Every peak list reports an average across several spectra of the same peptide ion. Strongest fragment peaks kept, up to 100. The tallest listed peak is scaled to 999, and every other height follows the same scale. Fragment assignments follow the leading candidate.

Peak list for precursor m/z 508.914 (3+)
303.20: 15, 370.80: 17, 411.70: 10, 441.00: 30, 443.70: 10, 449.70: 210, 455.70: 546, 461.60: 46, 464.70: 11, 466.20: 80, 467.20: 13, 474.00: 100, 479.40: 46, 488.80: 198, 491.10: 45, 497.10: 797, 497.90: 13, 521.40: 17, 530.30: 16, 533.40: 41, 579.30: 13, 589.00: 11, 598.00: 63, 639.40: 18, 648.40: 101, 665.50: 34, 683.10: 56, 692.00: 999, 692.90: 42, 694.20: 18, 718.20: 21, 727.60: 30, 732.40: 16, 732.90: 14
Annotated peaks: {"466.20": "y_3", "467.20": "y_3 iso1", "474.00": "b_9++", "533.40": "y_8++", "598.00": "y_9++", "648.40": "y_10++", "692.00": "y_11++", "727.60": "y_12++"}
Putative peptide: AASTENEKDLYQR, confident, 99%
Calculated mass: 1523.7216 Da; Explained intensity: 39%; Bonds covered: 7 of 12; Source protein: Respiratory nitrate reductase 1 beta chain (narH, P11349)

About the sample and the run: Species sampled: Escherichia coli. Fragmentation method: CID. Fragment masses are of low resolution, good to about 0.5 m/z.